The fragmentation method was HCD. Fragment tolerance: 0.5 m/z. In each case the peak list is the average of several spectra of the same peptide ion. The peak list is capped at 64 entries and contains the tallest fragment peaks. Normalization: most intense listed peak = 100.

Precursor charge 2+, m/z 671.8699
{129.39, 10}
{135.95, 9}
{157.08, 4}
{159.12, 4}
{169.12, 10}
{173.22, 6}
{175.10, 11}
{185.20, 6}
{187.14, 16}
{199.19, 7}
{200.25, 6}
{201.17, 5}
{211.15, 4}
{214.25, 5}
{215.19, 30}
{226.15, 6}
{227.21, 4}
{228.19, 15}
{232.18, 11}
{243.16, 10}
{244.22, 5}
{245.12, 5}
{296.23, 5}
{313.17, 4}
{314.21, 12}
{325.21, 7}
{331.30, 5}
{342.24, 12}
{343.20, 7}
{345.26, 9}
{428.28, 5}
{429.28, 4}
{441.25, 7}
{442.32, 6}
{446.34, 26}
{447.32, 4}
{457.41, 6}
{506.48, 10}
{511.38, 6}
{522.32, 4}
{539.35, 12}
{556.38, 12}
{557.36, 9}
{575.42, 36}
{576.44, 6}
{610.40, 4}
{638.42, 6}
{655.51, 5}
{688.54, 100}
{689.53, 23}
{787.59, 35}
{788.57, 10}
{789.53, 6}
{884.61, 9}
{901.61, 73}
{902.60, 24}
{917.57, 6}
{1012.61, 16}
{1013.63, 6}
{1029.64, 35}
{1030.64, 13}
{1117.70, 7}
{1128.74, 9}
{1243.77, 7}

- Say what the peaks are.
  m/z 175.10: y(1)+
m/z 187.14: a(2)+
m/z 214.25: y(2)-H2O+
m/z 215.19: b(2)+
m/z 232.18: y(2)+
m/z 296.23: b(3)-H2O+
m/z 314.21: b(3)+
m/z 345.26: y(3)+
m/z 428.28: y(4)-H2O+
m/z 446.34: y(4)+
m/z 447.32: y(4)+ isotope
m/z 506.48: y(9)-H2O++
m/z 539.35: b(5)-NH3+
m/z 556.38: b(5)+
m/z 575.42: y(5)+
m/z 576.44: y(5)+ isotope
m/z 638.42: b(6)-NH3+
m/z 655.51: b(6)+
m/z 688.54: y(6)+
m/z 689.53: y(6)+ isotope
m/z 787.59: y(7)+
m/z 788.57: y(7)+ isotope
m/z 884.61: y(8)-NH3+
m/z 901.61: y(8)+
m/z 902.60: y(8)+ isotope
m/z 1012.61: y(9)-NH3+
m/z 1013.63: y(9)-NH3+ isotope
m/z 1029.64: y(9)+
m/z 1030.64: y(9)+ isotope
m/z 1128.74: y(10)+
m/z 1243.77: y(11)+

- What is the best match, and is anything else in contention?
  VDVQNVLETLGR
Confidence: 0.99

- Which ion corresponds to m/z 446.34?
  Assignment for m/z 446.34: y(4)+, i.e. the last 4 residues (TLGR), charge 1+.